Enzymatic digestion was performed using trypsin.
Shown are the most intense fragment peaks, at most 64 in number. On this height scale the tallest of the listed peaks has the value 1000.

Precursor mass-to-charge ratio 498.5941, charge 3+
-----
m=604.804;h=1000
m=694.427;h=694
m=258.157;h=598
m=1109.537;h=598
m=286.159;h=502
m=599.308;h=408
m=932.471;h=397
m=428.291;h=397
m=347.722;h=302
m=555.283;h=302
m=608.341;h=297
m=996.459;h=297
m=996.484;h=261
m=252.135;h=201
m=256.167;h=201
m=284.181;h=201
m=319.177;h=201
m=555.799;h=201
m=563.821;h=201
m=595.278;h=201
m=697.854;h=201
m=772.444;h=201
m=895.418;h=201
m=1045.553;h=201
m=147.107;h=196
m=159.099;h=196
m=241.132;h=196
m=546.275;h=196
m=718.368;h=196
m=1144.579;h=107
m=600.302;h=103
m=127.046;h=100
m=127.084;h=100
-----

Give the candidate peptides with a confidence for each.
VWVLTGDKM[Oxidation]ETAK
P(correct): 99%

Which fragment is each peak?
147.107 (y1+) | 595.278 (y5+) | 895.418 (y8+) | 996.459 (y9+) | 1109.537 (y10+) | 555.283 (y10++) | 604.804 (y11++) | 697.854 (y12++) | 286.159 (b2+) | 932.471 (y9-CH4SO+) | 1045.553 (y10-CH4SO+) | 546.275 (y10-H2O++) | 258.157 (a2+)

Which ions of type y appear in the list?
y1, y5, y8, y9, y10, y11 and y12.